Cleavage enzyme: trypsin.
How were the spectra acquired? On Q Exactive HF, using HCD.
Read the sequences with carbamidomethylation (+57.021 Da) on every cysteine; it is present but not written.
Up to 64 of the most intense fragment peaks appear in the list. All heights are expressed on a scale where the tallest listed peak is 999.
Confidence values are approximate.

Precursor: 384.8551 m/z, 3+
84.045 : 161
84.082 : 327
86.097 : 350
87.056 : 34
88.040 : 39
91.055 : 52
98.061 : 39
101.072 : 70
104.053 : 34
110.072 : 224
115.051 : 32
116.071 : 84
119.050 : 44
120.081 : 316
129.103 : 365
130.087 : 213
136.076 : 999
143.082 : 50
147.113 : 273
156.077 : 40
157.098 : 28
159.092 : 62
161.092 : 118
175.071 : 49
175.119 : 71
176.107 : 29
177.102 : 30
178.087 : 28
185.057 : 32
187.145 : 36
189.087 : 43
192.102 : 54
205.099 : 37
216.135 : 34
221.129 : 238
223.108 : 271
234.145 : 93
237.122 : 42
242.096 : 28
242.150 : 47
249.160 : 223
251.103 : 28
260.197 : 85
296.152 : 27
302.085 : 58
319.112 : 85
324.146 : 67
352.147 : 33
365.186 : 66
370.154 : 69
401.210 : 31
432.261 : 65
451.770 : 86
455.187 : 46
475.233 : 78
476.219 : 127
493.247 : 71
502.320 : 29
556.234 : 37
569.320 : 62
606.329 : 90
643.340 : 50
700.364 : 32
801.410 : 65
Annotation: 84.082 = immonium K-NH3, 104.053 = immonium M, 110.072 = immonium H, 129.103 = y(1)-H2O, 130.087 = y(1)-NH3, 136.076 = immonium Y, 147.113 = y(1), 159.092 = immonium W, 161.092 = a(2), 189.087 = b(2), 352.147 = b(3), 370.154 = TMH internal, 401.210 = y(6)++, 432.261 = y(3), 455.187 = MHW internal, 556.234 = TMHW internal, 569.320 = y(4), 700.364 = y(5), 801.410 = y(6)
Shortlist:
#1 TSYTMHWVK | 0.99
PTMs: none; Calculated monoisotopic mass: 1151.5434 Da; Cleavages seen: 6 of 8; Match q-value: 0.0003; Specificity: one end was not made by the enzyme